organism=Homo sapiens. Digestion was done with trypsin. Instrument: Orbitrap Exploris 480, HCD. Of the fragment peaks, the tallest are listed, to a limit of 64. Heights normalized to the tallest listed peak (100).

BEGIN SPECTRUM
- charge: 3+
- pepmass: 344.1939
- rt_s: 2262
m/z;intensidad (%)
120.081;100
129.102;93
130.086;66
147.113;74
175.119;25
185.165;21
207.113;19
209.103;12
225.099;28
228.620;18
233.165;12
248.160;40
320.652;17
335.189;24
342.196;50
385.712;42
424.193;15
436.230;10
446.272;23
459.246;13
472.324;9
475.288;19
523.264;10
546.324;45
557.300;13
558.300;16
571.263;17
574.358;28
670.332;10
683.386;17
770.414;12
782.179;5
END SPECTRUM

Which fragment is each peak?
ion	m/z
imm. F	120.081
y1-H2O	129.102
y1-NH3	130.086
y1	147.113
int. HA	209.103
int. SH	225.099
a2	233.165
y2	248.160
y6²⁺	342.196
y7²⁺	385.712
int. SHAQ	424.193
int. HAQV	436.230
y8²⁺	459.246
y4	475.288
y5	546.324
y6	683.386
y7	770.414

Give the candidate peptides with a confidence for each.
IFSHAQVTK
Match confidence: 99%

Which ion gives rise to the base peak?
That peak, m/z 120.081, is imm. F: the immonium ion of phenylalanine.

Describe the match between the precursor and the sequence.
The theoretical m/z is 344.1942, which gives an error of -0.8 ppm.

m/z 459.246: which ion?
m/z 459.246: y8²⁺, the last 8 residues (FSHAQVTK), charge 2+.